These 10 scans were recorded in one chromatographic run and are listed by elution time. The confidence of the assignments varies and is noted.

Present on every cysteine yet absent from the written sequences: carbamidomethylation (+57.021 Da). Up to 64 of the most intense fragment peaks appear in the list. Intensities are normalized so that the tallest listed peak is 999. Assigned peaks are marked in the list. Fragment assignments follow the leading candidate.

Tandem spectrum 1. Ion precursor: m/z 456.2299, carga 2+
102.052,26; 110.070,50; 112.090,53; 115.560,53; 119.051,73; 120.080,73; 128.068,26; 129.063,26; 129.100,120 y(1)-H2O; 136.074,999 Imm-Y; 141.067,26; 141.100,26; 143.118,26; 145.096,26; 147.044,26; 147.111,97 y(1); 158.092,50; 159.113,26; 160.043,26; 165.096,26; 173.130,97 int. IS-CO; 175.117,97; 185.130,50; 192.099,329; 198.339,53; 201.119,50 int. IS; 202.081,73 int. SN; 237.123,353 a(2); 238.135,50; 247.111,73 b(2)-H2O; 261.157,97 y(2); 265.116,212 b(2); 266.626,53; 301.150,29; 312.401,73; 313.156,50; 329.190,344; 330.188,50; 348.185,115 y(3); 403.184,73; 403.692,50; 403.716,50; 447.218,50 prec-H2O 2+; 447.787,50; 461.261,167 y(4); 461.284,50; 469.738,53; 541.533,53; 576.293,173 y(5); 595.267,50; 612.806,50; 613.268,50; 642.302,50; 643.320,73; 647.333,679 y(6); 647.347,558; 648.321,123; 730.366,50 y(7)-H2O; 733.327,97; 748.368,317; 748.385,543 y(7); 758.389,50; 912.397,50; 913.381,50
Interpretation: YTADISNK, probability 98%
Modified residues: none | Matched intensity: 51% | Residues whose order the peaks leave open: none

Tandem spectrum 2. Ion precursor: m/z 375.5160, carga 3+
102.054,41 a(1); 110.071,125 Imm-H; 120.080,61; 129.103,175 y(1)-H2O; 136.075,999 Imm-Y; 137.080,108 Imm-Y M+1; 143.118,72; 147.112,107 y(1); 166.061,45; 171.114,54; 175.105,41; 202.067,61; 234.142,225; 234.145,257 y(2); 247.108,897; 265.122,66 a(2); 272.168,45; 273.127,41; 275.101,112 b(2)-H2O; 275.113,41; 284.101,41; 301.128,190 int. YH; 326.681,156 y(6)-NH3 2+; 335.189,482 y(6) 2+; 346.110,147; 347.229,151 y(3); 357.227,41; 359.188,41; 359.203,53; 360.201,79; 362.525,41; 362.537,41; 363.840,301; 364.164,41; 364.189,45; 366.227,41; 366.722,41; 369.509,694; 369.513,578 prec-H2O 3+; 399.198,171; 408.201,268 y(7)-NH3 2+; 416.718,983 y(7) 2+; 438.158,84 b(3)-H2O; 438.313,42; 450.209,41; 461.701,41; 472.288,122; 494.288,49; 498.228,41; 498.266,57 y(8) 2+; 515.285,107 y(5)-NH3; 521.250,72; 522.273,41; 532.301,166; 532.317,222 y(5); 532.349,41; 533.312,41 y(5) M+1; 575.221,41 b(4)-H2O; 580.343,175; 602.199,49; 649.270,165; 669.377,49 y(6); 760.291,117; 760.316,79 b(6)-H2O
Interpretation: EYYHGQLSK, probability 90%
Modified residues: none | Matched intensity: 55% | Residues whose order the peaks leave open: G5-Q6

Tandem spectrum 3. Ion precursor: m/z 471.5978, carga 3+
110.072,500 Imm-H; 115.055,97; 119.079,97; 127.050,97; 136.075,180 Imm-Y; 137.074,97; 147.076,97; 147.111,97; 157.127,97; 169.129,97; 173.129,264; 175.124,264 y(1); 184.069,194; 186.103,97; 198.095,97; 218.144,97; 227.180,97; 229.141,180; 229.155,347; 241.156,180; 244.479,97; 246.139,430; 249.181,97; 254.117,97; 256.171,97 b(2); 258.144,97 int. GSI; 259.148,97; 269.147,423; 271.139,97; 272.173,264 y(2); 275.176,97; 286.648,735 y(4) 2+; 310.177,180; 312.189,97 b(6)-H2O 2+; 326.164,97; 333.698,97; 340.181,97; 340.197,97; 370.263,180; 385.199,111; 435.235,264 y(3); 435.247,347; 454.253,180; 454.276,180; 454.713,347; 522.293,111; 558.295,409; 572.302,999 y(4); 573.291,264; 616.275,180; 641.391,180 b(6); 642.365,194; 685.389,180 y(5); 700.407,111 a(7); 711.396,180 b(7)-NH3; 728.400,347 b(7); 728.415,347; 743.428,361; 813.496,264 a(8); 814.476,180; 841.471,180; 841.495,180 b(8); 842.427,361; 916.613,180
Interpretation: RVLQSGSIHYPR, probability 90%
Modified residues: none | Matched intensity: 37% | Residues whose order the peaks leave open: R1-V2, L3-G6

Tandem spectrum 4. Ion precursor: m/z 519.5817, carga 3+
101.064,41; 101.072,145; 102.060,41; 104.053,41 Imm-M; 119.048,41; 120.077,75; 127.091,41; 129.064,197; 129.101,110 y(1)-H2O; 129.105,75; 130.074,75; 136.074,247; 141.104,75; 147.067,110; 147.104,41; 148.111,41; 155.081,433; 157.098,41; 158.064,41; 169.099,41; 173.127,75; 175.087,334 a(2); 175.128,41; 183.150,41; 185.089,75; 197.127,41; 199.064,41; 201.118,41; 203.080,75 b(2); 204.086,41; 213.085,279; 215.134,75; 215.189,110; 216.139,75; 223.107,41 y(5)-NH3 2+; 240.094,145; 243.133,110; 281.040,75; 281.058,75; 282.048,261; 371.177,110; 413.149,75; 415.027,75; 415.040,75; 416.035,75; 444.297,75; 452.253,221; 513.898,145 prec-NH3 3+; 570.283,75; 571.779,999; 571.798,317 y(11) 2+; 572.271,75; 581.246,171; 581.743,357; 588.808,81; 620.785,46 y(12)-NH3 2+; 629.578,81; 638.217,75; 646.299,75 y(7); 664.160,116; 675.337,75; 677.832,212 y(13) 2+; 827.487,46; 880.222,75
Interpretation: MAPDPGRWPSSNGGK, probability 60%

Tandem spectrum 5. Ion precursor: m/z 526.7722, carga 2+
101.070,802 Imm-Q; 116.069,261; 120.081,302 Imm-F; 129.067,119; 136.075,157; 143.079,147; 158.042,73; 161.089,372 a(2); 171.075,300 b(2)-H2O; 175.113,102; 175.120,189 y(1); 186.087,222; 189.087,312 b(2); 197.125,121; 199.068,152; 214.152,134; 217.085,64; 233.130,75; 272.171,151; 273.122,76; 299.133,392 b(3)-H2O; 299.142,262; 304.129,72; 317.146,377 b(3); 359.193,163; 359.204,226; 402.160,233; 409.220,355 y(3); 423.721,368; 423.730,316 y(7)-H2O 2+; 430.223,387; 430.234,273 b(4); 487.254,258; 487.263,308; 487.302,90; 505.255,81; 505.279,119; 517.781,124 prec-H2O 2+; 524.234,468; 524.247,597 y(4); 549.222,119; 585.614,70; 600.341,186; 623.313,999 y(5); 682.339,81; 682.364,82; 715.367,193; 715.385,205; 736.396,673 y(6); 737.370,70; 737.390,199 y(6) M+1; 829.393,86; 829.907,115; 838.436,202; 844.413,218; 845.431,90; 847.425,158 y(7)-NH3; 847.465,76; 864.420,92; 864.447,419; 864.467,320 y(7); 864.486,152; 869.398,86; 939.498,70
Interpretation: STQIVDFSR, probability 95%
Modified residues: none | Matched intensity: 48% | Residues whose order the peaks leave open: S1-T2, F7-S8

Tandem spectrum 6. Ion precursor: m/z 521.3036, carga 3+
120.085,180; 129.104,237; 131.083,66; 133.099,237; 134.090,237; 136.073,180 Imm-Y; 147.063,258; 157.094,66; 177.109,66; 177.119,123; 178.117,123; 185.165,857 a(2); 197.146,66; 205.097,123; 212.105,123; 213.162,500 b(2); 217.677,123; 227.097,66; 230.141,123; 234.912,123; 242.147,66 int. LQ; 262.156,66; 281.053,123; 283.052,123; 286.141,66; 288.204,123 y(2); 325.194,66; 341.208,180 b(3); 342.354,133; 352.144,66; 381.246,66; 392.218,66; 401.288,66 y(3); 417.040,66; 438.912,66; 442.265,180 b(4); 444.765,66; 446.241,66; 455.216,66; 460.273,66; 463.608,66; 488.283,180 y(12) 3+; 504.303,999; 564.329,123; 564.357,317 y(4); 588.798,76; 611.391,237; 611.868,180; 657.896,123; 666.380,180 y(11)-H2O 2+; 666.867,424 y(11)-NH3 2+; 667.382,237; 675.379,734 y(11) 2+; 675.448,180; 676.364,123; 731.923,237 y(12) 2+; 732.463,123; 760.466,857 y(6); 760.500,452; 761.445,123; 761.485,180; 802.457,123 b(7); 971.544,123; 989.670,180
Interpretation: VLQTMTKPVYLLR, probability 75%

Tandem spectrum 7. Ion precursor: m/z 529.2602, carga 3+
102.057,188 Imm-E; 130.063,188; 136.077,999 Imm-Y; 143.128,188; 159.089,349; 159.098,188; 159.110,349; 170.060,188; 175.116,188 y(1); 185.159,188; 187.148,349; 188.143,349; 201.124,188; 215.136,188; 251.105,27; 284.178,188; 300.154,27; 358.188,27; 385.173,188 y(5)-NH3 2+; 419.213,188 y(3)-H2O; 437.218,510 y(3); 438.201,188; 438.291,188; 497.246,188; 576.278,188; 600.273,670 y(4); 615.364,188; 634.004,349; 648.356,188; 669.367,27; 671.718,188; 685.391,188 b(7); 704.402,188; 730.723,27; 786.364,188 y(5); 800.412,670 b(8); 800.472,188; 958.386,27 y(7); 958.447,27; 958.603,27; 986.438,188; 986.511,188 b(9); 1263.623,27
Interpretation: KIAESVGDWYFDR, probability 85%
Modified residues: none | Matched intensity: 44% | Residues whose order the peaks leave open: K1-V6, F11-D12

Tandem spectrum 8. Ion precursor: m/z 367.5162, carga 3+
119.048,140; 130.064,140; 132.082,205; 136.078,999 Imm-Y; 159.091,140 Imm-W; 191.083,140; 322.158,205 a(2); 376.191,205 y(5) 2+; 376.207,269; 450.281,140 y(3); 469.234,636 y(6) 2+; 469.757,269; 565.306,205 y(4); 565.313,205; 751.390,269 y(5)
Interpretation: YWWDKFR, probability 95%
Modified residues: none | Matched intensity: 67% | Residues whose order the peaks leave open: K5-R7

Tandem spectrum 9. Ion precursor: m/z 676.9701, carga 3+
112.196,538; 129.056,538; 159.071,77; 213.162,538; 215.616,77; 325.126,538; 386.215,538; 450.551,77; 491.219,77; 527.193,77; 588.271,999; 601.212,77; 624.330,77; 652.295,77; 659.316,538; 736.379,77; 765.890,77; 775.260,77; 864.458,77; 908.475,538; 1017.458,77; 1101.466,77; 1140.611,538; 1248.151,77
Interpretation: unassigned

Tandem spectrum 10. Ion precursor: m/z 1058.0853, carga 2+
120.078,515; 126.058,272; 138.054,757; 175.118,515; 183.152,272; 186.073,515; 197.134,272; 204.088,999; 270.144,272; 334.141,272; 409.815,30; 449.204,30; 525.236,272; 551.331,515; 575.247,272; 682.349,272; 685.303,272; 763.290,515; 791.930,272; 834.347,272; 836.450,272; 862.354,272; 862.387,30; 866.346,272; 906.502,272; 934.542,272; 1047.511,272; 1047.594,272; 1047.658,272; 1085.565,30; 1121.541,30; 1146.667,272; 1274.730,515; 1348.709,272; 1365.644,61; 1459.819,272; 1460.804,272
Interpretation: unidentified

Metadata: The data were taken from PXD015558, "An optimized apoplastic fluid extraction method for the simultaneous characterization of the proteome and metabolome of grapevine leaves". Biological source: Vitis vinifera. The study optimises a vacuum-infiltration-centrifugation method to extract apoplastic fluid from grapevine leaves for simultaneous proteome and metabolome profiling. Two cultivars, Trincadeira and Regent, were sampled from clonal plants. Proteins were fractionated by 1D gel and digested in-gel. The sample: material: leaf apoplastic fluid; extract: apoplastic proteins, methanol/ammonium acetate precipitated, in-gel trypsin digest. enzyme=trypsin. Instrument: TripleTOF 6600.